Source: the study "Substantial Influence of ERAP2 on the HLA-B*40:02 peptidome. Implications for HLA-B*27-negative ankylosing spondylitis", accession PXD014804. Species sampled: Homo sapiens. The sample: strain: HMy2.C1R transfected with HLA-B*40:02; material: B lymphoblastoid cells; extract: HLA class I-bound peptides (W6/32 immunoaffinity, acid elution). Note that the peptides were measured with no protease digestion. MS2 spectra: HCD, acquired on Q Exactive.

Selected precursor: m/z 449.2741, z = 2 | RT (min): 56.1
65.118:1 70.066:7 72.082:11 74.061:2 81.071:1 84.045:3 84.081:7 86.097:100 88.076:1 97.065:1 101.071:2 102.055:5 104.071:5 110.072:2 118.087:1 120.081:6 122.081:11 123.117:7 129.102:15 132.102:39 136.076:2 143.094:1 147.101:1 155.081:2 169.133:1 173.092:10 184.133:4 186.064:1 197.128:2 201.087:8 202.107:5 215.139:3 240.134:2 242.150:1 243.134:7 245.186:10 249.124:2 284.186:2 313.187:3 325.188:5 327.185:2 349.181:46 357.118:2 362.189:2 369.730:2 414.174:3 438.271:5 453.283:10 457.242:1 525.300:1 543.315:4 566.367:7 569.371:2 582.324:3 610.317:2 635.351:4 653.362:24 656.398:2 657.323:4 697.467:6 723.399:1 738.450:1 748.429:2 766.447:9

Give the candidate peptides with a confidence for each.
AEKPVGALL
How sure: almost certain
Competing matches: nothing close

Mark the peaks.
mz,ion
86.097,immonium L/I
132.102,y1
653.362,b7
72.082,immonium V
173.092,a2
245.186,y2
766.447,b8
201.087,b2
70.066,immonium P
84.081,immonium K-NH3
697.467,y7
102.055,immonium E
325.188,internal PVGA
438.271,internal PVGAL
635.351,b7-H2O
84.045,immonium E-H2O
582.324,b6
197.128,internal PV
327.185,b7++
569.371,y6
748.429,b8-H2O
525.300,b5
169.133,internal PV-CO
242.150,internal GAL
738.450,a8

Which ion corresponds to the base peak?
m/z 86.097 is labelled immonium L/I, which refers to the immonium ion of leucine or isoleucine.

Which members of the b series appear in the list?
b2, b5, b6, b7 and b8.

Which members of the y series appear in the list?
y1, y2, y6 and y7.